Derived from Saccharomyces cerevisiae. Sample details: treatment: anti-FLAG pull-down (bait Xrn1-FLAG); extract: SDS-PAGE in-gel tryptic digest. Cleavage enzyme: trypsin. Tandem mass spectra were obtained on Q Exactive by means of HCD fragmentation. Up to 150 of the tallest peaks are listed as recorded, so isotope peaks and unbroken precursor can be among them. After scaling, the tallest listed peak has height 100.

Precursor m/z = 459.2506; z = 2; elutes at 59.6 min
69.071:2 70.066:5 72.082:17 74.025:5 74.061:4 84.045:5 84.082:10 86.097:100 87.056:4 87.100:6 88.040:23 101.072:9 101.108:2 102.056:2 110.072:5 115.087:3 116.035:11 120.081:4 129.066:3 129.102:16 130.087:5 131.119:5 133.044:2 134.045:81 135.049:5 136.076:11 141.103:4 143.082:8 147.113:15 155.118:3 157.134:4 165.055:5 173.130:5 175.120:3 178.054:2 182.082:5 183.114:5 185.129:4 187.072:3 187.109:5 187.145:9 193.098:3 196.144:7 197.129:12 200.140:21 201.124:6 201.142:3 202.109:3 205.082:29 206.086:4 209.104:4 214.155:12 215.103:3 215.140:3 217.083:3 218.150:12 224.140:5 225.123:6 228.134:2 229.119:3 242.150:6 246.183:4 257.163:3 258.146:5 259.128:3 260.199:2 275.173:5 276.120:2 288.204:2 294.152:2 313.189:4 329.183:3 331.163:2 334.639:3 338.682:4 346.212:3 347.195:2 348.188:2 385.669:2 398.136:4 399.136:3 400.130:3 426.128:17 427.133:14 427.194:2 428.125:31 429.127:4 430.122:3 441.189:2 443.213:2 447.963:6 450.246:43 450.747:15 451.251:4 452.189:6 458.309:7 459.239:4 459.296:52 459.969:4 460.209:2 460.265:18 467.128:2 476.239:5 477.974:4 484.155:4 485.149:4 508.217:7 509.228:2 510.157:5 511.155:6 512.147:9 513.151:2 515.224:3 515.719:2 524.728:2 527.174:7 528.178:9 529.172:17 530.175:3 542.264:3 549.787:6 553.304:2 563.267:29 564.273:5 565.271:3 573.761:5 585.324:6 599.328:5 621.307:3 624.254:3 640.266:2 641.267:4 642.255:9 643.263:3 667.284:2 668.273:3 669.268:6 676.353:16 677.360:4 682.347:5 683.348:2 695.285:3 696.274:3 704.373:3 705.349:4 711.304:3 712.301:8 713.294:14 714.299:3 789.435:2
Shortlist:
* QLLSEEAK	high
Mods: none
Molecular formula: C39H68N10O15
Precursor mass error: +0.1 ppm
Share of listed intensity explained: 34%
Cleavages seen: 7 of 7
From protein: Protein GCN20 (GCN20, P43535)
Position in protein: 285-292
Precursor neutral mass: 916.487 Da
Residues whose order the peaks leave open: none
Peak labels: y1 147.113; y2 218.150; y3 347.195; y4 476.239; y5 563.267; y6 676.353; y6++ 338.682; y7 789.435; b2 242.150; y1-H2O 129.102; y1-NH3 130.087; y2-H2O 200.140; y2-NH3 201.124; y3-H2O 329.183; b2-H2O 224.140; b2-NH3 225.123; b5-H2O 553.304; b6-H2O 682.347; a1 101.072; a2 214.155; parent-H2O++ 450.246; imm. E-H2O 84.045; imm. K-NH3 84.082; imm. L/I 86.097; imm. K 101.108; imm. E 102.056; imm. L/I isotope 87.100; y2-H2O isotope 201.142; parent-H2O++ isotope 450.747; parent-H2O++ 2nd isotope 451.251; y5 isotope 564.273; y6 isotope 677.360; b6-H2O isotope 683.348